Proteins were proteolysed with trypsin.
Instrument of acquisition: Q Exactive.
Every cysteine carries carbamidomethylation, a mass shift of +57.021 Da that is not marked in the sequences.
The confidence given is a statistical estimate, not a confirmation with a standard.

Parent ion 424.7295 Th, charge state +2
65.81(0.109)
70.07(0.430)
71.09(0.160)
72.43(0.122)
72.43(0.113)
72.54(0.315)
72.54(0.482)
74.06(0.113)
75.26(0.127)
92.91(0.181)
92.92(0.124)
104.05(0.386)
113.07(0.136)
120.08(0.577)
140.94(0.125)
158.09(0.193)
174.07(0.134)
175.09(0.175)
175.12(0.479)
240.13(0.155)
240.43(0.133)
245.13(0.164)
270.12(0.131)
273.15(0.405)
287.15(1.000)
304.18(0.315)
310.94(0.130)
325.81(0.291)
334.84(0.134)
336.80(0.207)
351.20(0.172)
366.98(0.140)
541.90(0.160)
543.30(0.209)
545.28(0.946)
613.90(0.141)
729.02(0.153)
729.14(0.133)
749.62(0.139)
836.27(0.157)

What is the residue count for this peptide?
7 residues.

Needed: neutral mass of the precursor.
847.444 Da. Working: subtract the proton mass 1.00728 from the m/z, then multiply by 2.

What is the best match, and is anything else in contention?
FRPAAMR
Match confidence: strong
Next best: none in contention

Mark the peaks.
175.12  y1+
545.28  y5+
273.15  y5++
351.20  y6++
304.18  b2+
543.30  b5+
158.09  y1-NH3+
287.15  b2-NH3+
240.13  internal-PAA
70.07  immonium P
104.05  immonium M
120.08  immonium F